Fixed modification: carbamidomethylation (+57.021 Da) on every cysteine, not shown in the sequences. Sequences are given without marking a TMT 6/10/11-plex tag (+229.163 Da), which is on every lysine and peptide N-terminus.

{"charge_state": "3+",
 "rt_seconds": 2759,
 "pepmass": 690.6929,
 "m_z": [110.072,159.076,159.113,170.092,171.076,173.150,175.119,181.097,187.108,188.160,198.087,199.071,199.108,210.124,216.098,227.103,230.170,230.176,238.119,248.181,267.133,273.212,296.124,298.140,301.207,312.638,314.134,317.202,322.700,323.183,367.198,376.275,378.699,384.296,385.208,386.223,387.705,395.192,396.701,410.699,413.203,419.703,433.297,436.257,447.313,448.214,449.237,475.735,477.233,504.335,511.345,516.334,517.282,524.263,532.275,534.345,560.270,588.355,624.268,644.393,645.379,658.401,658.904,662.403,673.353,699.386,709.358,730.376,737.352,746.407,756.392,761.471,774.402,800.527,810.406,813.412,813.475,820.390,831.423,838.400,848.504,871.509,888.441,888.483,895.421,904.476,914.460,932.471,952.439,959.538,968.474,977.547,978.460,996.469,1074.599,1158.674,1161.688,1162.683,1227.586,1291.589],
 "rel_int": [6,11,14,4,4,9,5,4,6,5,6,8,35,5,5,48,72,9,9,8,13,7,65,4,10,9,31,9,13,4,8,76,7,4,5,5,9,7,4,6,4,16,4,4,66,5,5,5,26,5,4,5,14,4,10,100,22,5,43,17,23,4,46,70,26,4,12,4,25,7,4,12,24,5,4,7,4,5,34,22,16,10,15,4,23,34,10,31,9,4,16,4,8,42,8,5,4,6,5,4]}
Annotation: 376.275 is y1 +K | 447.313 is y2 +A | 534.345 is y3 +S | 662.403 is y4 +Q | 761.471 is y5 +V | 848.504 is y6 +S | 977.547 is y7 +E | 1074.599 is y8 +P | 317.202 is b1 +S | 477.233 is b2 +C | 624.268 is b3 +M[+15.9949] | 737.352 is b4 +L | 838.400 is b5 +T | 895.421 is b6 +G | 996.469 is b7 +T | 516.334 is y3-H2O | 644.393 is y4-H2O | 645.379 is y4-NH3 | 322.700 is y4-H2O++ | 959.538 is y7-H2O | 560.270 is b3-CH4SO | 673.353 is b4-CH4SO | 774.402 is b5-CH4SO | 820.390 is b5-H2O | 831.423 is b6-CH4SO | 932.471 is b7-CH4SO | 978.460 is b7-H2O | 1291.589 is b10-H2O | 449.237 is a2 | 709.358 is a4 | 810.406 is a5 | 968.474 is a7 | 159.076 is int TG | 159.113 is int SV-CO | 181.097 is int TP-H2O | 187.108 is int SV | 198.087 is int QS-H2O | 199.108 is int TP | 216.098 is int QS | 227.103 is int PE | 296.124 is int PES-H2O | 314.134 is int PES | 413.203 is int PESV | 230.170 is intact tag
What it could be:
  SCM[+15.9949]LTGTPESVQSAK, 0.99
Precursor mass error: +1.4 ppm; Bond coverage: 14 of 14; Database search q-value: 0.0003; Protein match: Far upstream element-binding protein 1 (FUBP1, Q96AE4); Measured neutral mass: 2069.057 Da

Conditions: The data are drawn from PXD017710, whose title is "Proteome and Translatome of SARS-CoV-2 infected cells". The origin of the sample is Homo sapiens. Conditions of this sample: run type: fraction series; material: cells; fraction: 5. The proteins were cleaved with trypsin. The spectra come from Q Exactive HF, and fragmentation was by HCD.